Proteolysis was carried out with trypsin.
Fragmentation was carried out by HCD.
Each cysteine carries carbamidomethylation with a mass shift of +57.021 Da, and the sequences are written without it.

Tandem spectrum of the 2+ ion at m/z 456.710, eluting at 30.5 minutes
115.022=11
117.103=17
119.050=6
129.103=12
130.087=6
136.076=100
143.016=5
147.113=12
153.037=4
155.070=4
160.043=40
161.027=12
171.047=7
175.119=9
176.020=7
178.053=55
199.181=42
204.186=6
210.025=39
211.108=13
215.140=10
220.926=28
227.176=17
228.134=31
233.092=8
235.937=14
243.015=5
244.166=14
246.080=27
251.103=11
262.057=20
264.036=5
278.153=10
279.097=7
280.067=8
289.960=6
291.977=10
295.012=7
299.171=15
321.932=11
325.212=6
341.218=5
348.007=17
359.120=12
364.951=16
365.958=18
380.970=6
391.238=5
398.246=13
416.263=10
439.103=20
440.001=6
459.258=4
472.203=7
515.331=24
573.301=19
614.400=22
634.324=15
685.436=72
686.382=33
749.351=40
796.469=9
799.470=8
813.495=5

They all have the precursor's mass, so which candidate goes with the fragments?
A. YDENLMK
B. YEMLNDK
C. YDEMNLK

A - YDENLMK.

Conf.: 0.99
Peak annotations:
y1: 147.113
y2: 278.153
y3: 391.238
y5: 634.324
y6: 749.351
b2: 279.097
y1-H2O: 129.103
y1-NH3: 130.087
a2: 251.103
Y immonium: 136.076